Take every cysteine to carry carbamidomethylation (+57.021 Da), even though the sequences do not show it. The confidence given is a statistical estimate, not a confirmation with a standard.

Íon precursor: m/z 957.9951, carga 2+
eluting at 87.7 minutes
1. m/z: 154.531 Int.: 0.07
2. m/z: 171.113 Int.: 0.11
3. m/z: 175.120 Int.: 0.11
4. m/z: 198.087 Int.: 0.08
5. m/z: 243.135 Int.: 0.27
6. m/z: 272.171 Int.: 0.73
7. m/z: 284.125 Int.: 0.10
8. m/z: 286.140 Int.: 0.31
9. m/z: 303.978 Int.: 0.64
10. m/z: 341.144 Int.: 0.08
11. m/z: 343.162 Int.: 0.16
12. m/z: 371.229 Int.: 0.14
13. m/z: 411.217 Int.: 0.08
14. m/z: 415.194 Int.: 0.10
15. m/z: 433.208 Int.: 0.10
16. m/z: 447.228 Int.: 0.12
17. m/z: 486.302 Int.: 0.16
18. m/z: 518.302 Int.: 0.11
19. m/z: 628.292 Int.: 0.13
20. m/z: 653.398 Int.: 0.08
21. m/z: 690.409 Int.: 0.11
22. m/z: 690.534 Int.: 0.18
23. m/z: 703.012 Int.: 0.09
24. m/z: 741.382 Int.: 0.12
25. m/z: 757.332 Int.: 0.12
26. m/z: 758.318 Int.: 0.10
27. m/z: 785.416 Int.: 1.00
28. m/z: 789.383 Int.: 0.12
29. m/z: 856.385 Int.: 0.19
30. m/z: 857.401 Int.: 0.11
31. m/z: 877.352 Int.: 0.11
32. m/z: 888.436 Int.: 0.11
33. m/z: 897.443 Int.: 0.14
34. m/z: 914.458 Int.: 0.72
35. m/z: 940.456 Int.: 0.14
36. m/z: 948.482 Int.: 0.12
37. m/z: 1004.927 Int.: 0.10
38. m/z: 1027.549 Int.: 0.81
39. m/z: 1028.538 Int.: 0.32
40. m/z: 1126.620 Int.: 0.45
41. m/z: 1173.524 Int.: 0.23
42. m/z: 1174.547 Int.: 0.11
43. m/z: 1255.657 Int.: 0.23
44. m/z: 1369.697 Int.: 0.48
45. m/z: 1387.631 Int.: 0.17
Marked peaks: y(1) 175.12, y(2) 272.17, y(4) 486.30, y(7) 785.42, y(8) 914.46, y(9) 1027.55, y(10) 1126.62, y(11) 1255.66, y(12) 1369.70, b(2) 243.14, b(4) 447.23, b(7) 789.38, b(8) 888.44, y(8)-NH3 897.44, VNE internal 343.16, EFGV internal 433.21
Hits:
1. IEFGVNEVIEPSDTLPR | 99%
Molecular formula: C85H135N21O29 | Monoisotopic mass: 1913.9735 Da | Intensity explained: 57% | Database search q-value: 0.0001 | From protein: Ubiquitin carboxyl-terminal hydrolase 10 (USP10, A5PJS6) | Taxon: Bos taurus | Observed mass: 1913.976 Da | Order not fixed by the main ion series: I1-E2, F3-G4, P11-D13, T14-L15

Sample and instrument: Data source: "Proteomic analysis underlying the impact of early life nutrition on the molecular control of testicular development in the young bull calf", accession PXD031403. Sampled organism(s): Bos taurus. Sample details: material: testes parenchyma. Protease for the digest: trypsin. MS/MS on Q Exactive, fragmentation by HCD.